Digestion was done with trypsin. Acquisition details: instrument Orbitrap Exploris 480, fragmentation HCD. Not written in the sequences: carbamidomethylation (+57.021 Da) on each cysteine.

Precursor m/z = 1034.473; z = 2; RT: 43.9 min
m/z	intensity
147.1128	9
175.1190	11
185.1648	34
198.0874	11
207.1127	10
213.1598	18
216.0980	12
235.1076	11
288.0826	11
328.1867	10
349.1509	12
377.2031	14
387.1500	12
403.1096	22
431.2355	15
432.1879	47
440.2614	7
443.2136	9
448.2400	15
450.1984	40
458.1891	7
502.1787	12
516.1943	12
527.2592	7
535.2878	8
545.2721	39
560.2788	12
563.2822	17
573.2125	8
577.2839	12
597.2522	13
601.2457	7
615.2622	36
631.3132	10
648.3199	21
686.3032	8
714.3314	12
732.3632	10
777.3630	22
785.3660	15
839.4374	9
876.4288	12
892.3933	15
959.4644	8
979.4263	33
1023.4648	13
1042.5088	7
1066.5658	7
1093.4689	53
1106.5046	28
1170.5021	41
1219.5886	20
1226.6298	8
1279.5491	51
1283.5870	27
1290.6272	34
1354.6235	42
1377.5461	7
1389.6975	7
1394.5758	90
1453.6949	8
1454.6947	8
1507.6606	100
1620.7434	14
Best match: VLDDGDVAIM[Oxidation]M[Oxidation]VEAEATEK
Confidence in the match: 99%
Molecular formula: C85H142N20O35S2 | Calculated mass: 2066.9388 Da | Explained intensity: 42% | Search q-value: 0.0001 | Protein match: Polyribonucleotide nucleotidyltransferase (pnp, A0A2A2UG77) | Species: Streptomyces albidoflavus | Neutral mass: 2066.931 Da | Order not shown by the fragments: V1-L2, G5-D6, T17-E18
Fragment annotation:
y1	147.1128
a2	185.1648
b2	213.1598
int DDG	288.0826
b3	328.1867
y3	377.2031
int DGDV	387.1500
int DDGD	403.1096
b4	443.2136
y4	448.2400
y5	577.2839
b6-H2O	597.2522
b6	615.2622
y6	648.3199
b7	714.3314
y7	777.3630
b8	785.3660
y8	876.4288
y9-CH4SO	959.4644
y9	1023.4648
y10-CH4SO	1106.5046
y10	1170.5021
y11-CH4SO	1219.5886
y11	1283.5870
y12-CH4SO	1290.6272
y12	1354.6235
y13-CH4SO	1389.6975
y13	1453.6949
y13 13C	1454.6947
Probably co-isolated: SFNTIIDWNSCTAEQQR, charge 2, m/z 1035.47; its peaks: y1 175.1190, b2 235.1076, b3 349.1509, y3 431.2355, b4 450.1984, y4 560.2788, b5 563.2822, y5 631.3132, y6 732.3632, y7 892.3933, y8 979.4263, y9 1093.4689, y10 1279.5491, y11 1394.5758, y12 1507.6606, y13 1620.7434